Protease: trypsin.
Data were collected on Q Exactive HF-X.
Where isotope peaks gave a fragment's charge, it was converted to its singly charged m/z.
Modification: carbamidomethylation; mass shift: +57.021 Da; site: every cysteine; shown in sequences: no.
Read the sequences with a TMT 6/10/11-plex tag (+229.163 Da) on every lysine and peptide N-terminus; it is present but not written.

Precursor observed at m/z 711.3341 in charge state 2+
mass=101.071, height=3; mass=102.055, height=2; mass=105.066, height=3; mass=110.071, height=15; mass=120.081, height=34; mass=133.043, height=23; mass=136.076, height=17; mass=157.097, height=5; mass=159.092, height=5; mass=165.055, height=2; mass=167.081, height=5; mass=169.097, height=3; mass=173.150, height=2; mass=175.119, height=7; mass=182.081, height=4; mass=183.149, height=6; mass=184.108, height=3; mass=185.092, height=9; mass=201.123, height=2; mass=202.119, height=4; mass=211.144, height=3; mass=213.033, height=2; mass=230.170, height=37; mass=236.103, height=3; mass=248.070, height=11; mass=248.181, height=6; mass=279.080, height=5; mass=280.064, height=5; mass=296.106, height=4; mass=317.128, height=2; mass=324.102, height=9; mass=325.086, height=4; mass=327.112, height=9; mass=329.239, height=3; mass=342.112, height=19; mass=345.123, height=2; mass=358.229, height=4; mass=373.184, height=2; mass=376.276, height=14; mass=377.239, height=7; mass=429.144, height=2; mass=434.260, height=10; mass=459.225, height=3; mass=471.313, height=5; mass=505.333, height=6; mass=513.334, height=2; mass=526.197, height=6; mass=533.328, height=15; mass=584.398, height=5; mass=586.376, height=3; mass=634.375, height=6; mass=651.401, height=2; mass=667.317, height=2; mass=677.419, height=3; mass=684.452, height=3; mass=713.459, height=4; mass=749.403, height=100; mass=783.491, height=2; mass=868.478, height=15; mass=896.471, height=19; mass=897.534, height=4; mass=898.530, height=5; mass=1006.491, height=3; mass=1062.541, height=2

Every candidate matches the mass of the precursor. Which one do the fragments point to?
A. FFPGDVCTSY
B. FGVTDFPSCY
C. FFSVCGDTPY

B = FGVTDFPSCY. Matched b and y ion counts: 2 for A, 10 for B and 2 for C.

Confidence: 0.99
Peak annotations:
  182.08 y1 +Y
  342.11 y2 +C
  429.14 y3 +S
  526.20 y4 +P
  377.24 b1 +F
  434.26 b2 +G
  533.33 b3 +V
  634.38 b4 +T
  749.40 b5 +D
  896.47 b6 +F
  324.10 y2-H2O
  1062.54 b8-H2O
  505.33 a3
  868.48 a6
  157.10 int GV
  167.08 int PS-H2O
  185.09 int PS
  201.12 int VT
  248.07 int SC
  327.11 int PSC-H2O
  345.12 int PSC
  120.08 F immonium
  133.04 C(cam) immonium
  136.08 Y immonium
  230.17 whole tag